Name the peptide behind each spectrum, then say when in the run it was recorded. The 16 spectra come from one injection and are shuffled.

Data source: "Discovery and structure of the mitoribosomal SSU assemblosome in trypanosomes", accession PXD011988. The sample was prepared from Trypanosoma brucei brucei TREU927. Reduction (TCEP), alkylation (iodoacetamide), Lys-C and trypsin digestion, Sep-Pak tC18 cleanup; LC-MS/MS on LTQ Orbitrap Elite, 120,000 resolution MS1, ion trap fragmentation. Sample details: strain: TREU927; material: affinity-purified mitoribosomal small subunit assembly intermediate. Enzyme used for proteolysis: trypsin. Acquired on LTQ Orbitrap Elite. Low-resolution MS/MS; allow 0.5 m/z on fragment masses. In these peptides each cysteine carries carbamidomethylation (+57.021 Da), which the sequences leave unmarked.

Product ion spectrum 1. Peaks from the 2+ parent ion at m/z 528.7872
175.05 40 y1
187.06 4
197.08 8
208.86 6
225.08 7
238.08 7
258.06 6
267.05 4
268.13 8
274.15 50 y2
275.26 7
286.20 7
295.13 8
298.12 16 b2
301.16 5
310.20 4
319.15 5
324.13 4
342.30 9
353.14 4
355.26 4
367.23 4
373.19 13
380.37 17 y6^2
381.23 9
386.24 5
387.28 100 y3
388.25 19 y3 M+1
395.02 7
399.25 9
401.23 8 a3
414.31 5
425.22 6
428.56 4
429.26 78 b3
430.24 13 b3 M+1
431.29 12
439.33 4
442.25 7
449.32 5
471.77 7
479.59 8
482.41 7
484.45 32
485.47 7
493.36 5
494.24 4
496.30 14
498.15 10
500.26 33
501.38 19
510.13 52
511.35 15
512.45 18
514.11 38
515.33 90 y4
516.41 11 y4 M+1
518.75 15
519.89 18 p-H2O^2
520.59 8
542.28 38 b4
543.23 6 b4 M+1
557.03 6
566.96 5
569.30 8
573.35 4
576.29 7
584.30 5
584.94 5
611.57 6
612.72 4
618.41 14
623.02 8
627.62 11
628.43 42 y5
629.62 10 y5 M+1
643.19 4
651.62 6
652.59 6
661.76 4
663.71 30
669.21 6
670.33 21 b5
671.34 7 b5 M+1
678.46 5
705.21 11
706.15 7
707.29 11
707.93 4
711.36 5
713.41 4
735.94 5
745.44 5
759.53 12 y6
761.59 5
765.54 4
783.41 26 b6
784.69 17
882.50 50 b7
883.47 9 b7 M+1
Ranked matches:
* [Gln->pyro-Glu]-QWMLQLVR, 0.99
Retention time: 77.6 min

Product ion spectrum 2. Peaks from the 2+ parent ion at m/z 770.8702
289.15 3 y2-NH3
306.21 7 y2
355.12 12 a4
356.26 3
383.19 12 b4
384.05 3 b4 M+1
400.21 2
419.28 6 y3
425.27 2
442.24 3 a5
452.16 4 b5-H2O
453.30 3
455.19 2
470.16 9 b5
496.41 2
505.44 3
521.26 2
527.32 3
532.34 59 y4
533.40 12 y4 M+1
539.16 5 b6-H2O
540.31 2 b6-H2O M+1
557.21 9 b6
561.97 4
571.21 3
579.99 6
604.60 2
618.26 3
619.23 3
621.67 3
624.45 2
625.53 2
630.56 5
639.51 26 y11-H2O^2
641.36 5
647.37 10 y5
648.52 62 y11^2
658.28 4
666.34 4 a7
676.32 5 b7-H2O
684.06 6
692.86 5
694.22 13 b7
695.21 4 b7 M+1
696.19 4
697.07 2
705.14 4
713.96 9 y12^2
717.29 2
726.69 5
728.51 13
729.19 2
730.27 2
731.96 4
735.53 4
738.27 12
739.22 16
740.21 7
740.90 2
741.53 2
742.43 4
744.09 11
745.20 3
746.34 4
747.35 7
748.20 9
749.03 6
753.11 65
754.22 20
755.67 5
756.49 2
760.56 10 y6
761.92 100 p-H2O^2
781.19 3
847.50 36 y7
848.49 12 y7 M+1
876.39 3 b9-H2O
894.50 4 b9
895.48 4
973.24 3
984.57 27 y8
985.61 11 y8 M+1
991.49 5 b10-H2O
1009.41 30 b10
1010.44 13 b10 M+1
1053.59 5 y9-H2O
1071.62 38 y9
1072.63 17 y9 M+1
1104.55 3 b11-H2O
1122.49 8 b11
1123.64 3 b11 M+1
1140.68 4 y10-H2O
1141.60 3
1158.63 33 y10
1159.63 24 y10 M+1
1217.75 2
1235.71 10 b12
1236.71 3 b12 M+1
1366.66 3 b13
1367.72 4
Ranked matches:
* GGMHSSHSLDLIMR, 0.99
Retention time: 19.2 min

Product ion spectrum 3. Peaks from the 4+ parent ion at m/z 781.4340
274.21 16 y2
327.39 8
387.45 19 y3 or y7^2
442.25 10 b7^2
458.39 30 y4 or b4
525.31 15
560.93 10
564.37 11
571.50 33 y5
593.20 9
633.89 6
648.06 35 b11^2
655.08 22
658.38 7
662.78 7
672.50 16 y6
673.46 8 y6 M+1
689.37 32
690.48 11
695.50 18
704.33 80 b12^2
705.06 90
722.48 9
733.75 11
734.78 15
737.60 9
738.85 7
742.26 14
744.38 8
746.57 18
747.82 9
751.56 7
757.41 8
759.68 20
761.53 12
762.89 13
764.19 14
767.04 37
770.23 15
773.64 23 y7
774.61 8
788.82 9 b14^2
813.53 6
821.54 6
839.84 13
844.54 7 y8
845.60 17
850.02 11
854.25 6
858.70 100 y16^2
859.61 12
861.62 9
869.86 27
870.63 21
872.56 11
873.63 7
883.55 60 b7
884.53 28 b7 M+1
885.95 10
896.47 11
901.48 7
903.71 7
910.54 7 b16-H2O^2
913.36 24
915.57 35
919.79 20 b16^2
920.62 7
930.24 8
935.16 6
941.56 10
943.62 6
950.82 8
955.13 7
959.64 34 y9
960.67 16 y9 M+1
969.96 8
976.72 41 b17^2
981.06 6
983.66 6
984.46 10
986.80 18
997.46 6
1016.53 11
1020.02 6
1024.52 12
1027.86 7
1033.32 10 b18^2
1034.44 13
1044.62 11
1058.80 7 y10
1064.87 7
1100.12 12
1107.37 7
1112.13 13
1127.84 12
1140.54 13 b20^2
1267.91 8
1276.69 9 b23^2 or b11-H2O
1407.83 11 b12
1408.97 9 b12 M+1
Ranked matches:
* FGRPYYVPNSLLPAYVNLVDATTIALVR, 0.99
Retention time: 91.8 min

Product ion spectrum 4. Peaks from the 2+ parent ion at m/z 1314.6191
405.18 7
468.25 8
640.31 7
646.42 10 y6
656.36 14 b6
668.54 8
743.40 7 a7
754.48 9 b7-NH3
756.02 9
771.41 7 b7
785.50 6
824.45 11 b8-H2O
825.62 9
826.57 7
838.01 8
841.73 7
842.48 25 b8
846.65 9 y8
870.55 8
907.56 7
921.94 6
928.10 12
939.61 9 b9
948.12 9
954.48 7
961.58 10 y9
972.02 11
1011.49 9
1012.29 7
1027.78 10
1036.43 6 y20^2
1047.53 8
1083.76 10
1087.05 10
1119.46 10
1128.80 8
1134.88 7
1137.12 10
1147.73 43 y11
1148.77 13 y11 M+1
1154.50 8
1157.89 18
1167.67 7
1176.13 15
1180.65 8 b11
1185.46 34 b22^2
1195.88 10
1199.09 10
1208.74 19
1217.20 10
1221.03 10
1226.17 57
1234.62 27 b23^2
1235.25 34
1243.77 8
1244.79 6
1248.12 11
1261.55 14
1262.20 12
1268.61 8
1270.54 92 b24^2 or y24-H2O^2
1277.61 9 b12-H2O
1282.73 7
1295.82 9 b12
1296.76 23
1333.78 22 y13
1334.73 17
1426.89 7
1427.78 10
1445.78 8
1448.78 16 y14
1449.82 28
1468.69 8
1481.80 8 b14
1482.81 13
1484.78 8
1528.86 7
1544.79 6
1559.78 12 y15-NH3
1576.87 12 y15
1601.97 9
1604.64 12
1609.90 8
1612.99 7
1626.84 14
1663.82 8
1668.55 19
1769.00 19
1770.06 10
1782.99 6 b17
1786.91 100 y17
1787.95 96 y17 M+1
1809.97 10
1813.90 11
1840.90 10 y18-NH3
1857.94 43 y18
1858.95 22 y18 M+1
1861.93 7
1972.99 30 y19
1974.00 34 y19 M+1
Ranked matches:
* AEDLQVDAPLQDGEGEDTVRETVAA, 0.99
Retention time: 47.3 min

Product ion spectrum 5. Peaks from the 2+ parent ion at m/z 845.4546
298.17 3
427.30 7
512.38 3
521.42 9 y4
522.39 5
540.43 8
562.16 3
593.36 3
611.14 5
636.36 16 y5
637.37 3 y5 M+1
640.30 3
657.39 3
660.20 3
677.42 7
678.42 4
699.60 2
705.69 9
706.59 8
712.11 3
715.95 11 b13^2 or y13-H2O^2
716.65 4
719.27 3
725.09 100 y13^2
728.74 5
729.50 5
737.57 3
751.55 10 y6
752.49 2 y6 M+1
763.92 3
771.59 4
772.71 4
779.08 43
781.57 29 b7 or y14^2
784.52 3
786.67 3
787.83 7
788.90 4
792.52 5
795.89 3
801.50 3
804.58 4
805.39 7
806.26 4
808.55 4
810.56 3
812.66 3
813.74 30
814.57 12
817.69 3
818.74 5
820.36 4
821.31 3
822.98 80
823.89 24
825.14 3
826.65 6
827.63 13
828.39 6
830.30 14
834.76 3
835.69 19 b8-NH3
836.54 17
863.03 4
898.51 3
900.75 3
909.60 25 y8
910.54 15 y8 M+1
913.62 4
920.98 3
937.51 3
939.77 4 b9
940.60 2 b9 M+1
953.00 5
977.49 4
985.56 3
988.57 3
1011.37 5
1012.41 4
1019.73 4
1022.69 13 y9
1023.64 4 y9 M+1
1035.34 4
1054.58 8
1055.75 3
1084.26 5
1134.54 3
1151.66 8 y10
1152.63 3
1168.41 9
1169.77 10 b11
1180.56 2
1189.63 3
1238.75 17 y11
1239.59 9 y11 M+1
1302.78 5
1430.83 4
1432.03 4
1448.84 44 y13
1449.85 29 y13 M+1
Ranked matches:
* KIPLSEIASDDNFLK, 0.99
Retention time: 44.9 min

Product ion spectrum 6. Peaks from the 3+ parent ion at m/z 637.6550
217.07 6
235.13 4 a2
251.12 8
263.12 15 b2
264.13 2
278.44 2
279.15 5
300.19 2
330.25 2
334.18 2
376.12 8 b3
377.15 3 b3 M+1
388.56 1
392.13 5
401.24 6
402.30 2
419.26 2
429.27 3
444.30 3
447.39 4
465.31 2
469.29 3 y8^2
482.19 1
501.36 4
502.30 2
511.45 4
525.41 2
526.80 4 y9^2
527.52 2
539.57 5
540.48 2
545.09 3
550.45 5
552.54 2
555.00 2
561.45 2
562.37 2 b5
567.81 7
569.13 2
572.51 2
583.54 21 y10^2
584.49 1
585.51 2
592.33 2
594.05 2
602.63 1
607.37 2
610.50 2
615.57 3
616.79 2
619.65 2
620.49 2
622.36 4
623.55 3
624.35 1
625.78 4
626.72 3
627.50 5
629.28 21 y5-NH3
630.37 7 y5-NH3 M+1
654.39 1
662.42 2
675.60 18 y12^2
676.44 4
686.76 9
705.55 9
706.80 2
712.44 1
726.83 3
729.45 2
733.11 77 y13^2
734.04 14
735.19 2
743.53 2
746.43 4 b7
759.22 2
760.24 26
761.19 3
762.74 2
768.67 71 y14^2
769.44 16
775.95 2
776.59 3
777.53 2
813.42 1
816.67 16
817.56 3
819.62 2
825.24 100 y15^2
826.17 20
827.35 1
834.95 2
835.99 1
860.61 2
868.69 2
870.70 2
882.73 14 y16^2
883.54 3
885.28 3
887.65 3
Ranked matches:
* FDLADALIDGAYESVRR, 0.99
Retention time: 72.1 min

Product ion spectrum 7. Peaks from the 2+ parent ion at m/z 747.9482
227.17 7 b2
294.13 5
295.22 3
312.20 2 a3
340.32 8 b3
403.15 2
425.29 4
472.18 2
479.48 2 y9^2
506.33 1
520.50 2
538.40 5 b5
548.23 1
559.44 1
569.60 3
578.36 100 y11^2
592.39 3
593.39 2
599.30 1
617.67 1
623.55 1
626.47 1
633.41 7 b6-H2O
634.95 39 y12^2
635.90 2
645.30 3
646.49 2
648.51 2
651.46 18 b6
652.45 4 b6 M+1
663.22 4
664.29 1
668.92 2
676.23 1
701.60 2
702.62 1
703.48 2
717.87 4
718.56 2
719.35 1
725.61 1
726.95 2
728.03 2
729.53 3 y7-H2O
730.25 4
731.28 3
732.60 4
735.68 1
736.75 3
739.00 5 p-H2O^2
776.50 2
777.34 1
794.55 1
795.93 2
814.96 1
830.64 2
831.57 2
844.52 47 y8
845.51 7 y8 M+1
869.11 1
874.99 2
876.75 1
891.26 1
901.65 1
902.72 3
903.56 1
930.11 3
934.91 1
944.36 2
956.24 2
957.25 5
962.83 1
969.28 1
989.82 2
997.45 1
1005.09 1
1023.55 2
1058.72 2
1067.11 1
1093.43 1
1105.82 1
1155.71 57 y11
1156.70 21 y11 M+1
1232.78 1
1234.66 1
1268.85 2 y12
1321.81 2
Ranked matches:
* IIIPTLPTSGVVER, 0.99
Retention time: 51.0 min

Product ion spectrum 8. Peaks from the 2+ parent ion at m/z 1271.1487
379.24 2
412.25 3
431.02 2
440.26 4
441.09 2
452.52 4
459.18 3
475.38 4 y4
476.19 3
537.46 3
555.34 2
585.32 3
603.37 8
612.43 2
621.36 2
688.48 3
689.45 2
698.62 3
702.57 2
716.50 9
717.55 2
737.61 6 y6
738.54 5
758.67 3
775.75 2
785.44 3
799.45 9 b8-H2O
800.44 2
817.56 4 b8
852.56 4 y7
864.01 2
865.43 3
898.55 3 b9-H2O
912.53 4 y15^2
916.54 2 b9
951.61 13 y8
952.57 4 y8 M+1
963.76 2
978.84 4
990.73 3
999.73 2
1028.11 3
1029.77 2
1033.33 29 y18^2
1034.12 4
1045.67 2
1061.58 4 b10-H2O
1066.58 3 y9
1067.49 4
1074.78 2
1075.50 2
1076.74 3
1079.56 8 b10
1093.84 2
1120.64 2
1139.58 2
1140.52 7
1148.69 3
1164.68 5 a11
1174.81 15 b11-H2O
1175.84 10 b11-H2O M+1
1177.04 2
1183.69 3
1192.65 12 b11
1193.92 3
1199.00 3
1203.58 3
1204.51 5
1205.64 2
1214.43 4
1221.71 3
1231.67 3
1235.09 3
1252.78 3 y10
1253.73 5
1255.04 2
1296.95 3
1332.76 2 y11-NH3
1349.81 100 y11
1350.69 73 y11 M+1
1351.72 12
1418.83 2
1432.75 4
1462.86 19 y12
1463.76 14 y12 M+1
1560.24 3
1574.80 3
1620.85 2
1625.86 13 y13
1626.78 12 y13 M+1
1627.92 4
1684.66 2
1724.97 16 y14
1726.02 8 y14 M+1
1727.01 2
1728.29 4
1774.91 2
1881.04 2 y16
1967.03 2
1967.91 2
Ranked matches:
* FDTLPSGVVYIPWDVDFDSIKK, 0.99
Retention time: 75.1 min

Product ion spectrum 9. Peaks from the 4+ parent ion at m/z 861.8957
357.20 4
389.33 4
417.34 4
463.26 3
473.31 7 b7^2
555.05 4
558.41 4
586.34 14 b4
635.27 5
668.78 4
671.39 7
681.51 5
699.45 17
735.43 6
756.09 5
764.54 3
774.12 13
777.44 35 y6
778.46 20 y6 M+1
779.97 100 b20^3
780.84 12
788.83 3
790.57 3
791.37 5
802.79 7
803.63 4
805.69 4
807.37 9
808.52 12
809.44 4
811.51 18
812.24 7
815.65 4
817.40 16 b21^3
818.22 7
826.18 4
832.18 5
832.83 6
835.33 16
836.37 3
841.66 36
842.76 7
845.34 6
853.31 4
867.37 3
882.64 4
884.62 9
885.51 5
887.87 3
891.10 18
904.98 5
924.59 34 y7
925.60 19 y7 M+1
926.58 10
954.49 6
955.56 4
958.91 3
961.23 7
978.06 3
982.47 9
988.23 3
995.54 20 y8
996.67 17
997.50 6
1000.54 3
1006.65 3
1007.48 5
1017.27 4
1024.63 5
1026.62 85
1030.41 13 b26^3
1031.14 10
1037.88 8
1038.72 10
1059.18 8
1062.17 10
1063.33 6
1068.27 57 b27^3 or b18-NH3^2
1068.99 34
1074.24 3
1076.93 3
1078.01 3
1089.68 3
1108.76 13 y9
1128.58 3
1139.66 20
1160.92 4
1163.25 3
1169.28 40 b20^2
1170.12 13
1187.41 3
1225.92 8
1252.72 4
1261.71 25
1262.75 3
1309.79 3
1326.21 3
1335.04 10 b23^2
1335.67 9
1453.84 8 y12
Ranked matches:
* ERNWETEQKGEESVSMACNALAFPYCIPK, 0.99
Retention time: 53.3 min

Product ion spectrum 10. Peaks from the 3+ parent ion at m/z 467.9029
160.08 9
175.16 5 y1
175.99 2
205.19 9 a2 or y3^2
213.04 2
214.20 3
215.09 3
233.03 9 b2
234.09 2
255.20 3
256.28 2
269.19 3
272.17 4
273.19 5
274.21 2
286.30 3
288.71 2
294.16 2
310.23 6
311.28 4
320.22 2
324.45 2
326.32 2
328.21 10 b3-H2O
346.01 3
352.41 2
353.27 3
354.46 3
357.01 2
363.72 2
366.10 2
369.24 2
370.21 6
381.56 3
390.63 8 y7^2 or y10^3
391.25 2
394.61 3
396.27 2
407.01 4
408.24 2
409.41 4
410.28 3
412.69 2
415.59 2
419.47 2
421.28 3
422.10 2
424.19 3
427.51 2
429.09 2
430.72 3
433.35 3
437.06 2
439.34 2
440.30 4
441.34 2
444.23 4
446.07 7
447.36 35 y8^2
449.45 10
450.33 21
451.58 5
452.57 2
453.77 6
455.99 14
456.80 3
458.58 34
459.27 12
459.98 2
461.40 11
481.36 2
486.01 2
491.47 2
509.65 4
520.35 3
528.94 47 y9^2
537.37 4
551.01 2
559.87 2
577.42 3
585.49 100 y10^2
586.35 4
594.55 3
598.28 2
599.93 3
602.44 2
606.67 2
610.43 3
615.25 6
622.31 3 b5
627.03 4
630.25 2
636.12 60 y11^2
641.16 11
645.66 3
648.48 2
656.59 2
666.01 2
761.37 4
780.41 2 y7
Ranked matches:
* MTLYLNEAGPHR, 0.99
Retention time: 23.5 min

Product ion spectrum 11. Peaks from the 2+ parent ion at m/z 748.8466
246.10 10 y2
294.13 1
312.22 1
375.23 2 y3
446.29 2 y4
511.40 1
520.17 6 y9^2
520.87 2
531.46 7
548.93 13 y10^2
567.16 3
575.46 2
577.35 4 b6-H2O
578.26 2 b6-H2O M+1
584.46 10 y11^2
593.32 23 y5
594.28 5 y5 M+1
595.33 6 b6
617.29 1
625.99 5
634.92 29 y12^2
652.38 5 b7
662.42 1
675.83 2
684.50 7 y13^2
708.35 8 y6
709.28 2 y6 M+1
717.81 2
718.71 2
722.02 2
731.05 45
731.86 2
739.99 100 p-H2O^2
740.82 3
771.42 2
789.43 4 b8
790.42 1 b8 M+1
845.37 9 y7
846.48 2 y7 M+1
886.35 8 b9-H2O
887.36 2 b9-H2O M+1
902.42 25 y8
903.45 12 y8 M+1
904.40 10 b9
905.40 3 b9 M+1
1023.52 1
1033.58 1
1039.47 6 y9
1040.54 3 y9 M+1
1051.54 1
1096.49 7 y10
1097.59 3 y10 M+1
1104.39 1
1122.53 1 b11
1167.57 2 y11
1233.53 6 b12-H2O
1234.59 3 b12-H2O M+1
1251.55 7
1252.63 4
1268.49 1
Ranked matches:
* EVTAGHGHDFAEAR, 0.99
Retention time: 5.2 min

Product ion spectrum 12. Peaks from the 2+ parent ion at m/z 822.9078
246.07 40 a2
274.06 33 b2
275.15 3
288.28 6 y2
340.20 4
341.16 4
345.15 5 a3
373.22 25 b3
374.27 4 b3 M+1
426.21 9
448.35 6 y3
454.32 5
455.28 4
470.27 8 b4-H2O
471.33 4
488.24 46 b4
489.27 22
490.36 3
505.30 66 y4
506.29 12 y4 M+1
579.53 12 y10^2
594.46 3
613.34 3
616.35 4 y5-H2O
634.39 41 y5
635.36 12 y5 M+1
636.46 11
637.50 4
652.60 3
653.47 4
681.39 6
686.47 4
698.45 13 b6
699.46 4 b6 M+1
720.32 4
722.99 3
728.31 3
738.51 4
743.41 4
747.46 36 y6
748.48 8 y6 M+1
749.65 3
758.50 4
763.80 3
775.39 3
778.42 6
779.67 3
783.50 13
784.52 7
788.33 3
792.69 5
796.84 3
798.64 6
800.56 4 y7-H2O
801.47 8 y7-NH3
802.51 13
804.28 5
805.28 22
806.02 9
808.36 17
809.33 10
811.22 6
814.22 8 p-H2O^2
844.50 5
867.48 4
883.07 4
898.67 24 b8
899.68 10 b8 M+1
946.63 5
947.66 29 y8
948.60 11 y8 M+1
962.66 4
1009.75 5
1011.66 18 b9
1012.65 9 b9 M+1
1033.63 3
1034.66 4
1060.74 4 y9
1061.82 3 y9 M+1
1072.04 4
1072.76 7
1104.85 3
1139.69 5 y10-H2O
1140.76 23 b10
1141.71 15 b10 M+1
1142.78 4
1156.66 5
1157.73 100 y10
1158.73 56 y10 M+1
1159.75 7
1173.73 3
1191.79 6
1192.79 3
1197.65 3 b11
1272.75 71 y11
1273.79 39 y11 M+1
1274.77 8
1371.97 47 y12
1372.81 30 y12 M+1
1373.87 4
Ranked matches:
* CIVDPLEALEGCLR, 0.99
Retention time: 72.0 min

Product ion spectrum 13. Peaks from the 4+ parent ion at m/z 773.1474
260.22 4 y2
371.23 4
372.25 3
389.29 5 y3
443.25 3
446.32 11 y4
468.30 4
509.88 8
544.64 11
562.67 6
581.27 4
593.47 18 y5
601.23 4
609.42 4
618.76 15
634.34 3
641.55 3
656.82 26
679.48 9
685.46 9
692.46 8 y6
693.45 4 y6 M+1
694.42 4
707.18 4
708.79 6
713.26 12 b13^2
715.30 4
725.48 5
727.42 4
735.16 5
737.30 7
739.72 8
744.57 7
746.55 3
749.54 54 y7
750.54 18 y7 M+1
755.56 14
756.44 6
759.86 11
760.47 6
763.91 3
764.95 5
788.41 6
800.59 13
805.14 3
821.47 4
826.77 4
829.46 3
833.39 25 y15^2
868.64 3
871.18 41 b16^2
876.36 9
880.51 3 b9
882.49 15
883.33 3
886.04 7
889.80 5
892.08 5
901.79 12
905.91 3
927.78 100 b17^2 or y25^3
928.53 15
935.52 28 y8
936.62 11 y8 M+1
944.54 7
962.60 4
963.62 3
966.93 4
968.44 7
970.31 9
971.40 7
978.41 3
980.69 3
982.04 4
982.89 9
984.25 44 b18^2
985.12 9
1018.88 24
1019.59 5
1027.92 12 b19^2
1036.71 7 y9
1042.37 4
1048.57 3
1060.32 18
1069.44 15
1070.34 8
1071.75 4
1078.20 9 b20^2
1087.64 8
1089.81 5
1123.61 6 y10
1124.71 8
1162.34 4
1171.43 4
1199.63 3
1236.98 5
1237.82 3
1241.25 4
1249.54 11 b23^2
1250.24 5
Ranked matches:
* VPLAPSEVSPHYFSNDLLSTWGVFGELK, 0.99
Retention time: 81.3 min

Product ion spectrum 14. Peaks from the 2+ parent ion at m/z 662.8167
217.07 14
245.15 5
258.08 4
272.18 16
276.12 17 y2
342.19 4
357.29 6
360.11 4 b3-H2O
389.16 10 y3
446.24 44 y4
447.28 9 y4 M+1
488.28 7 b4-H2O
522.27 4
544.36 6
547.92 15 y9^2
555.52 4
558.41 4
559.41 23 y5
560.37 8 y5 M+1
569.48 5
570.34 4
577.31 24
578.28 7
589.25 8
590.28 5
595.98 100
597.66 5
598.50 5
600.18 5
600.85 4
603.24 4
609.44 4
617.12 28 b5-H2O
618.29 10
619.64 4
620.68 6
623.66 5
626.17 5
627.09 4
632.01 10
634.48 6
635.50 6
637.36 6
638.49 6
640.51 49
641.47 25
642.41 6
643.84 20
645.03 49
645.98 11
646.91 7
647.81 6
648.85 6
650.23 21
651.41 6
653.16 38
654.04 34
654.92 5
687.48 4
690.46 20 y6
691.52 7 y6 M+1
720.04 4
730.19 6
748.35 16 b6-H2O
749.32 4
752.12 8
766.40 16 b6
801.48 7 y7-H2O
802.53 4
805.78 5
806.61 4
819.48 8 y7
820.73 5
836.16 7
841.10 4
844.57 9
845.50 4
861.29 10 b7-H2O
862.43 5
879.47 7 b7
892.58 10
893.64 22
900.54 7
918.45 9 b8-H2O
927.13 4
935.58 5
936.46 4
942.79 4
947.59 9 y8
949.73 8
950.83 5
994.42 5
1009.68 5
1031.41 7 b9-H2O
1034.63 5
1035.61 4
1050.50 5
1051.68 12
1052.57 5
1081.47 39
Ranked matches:
* ETM[Oxidation]QEMLGLTR, 0.99
Retention time: 28.3 min

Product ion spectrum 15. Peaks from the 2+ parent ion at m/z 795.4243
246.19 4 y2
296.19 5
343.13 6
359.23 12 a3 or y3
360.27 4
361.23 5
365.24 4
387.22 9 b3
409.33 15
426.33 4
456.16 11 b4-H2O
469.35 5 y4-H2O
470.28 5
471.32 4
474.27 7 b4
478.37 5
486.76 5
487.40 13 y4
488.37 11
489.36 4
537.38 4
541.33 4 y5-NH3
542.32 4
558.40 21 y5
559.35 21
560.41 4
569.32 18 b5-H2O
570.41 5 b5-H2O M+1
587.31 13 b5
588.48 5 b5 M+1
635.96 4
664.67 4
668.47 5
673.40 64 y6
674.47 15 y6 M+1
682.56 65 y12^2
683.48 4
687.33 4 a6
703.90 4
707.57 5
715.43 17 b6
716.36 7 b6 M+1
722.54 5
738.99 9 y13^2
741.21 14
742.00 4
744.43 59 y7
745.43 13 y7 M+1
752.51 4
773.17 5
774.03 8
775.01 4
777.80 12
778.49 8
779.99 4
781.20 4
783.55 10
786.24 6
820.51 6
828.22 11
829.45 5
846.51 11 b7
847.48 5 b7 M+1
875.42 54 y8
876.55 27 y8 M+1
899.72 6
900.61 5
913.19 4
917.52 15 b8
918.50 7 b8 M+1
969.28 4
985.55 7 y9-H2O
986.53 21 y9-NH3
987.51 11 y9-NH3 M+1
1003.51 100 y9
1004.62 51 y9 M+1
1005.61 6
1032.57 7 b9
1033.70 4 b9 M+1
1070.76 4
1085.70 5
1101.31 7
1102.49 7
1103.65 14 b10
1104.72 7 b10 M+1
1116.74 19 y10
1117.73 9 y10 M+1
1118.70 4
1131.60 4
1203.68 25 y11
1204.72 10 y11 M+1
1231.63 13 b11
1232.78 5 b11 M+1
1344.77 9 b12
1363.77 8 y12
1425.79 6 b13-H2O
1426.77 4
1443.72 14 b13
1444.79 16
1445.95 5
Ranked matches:
* LLCSIQMADAQLVK, 0.99
Retention time: 46.2 min

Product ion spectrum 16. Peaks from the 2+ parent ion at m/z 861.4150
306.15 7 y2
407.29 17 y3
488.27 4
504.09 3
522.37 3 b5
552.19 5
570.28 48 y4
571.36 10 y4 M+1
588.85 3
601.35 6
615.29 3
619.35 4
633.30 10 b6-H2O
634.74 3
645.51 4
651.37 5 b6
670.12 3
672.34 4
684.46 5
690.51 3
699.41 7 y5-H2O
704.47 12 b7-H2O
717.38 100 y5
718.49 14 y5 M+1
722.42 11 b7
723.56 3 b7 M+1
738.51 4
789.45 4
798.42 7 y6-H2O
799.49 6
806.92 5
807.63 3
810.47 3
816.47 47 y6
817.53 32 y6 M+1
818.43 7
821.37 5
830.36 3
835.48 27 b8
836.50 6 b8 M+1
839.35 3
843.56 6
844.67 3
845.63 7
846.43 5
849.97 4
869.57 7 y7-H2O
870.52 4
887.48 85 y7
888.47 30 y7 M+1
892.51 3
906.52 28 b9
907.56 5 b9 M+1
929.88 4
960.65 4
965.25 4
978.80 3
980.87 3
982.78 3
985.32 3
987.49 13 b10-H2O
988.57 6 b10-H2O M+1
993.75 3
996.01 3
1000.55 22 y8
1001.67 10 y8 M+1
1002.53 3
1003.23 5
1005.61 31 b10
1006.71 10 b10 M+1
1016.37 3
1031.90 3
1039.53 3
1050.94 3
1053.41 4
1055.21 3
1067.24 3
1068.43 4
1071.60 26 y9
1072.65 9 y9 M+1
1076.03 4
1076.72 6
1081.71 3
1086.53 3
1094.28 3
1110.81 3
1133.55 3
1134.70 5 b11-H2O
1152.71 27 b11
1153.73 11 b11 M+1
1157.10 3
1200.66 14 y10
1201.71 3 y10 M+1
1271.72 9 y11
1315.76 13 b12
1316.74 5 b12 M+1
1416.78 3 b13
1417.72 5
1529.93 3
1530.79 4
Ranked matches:
* TDSFAEALAVFYTMR, 0.99
Retention time: 85.1 min